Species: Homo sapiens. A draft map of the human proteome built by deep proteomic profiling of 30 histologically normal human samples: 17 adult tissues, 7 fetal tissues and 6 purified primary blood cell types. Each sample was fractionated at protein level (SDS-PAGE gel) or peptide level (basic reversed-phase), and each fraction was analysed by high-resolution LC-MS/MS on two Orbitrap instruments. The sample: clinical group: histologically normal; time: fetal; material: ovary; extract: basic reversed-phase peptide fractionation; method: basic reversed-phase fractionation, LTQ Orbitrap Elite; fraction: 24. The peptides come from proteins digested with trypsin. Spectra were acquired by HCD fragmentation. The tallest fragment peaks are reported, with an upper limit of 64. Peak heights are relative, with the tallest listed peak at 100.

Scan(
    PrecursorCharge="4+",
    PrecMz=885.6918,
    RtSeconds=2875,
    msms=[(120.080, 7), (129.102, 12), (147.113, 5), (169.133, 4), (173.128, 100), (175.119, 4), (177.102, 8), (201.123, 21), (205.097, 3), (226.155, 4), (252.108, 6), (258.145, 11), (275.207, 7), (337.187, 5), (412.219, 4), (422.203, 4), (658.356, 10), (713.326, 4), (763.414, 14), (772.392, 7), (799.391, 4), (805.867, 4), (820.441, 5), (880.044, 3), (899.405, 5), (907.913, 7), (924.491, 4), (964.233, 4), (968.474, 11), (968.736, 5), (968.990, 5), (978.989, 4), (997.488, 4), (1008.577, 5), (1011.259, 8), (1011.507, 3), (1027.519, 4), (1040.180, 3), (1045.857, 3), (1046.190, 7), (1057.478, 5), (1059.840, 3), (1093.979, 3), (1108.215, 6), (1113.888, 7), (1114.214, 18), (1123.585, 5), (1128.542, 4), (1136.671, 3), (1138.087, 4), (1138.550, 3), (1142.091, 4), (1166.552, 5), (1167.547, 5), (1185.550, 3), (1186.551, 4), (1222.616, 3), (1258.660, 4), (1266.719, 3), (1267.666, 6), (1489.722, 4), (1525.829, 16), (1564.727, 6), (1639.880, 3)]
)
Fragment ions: y1+ +K at 147.113 | y2+ +K at 275.207 | y8+ at 1008.577 | y9+ +K at 1136.671 | y12+ +PYE at 1525.829 | y12++ at 763.414 | y13+ +N at 1639.880 | y13++ at 820.441 | y18++ at 1142.091 | y26+++ at 1045.857 | y28+++ +GF at 1113.888 | b2+ +TV at 201.123 | b3+ +G at 258.145 | y1-H2O+ at 129.102 | y20-NH3++ at 1258.660 | a2+ at 173.128 | internal-GF-CO at 177.102 | internal-GF at 205.097 | internal-HN at 252.108 | imm. F at 120.080 | y26+++ isotope at 1046.190 | y28+++ isotope at 1114.214
Best hit: TVGFGTNNSEHITYLEHNPYEKFSKEELKK
ID confidence: strong
PTMs: none | Chemical formula: C159H239N41O51 | Explained intensity: 58% | From protein: Cell division cycle 5-like protein (CDC5L, Q99459) | Neutral mass: 3538.738 Da | Stretches of unproven order: T1-V2, G5-I12, T13-H17, P19-E21, F23-L28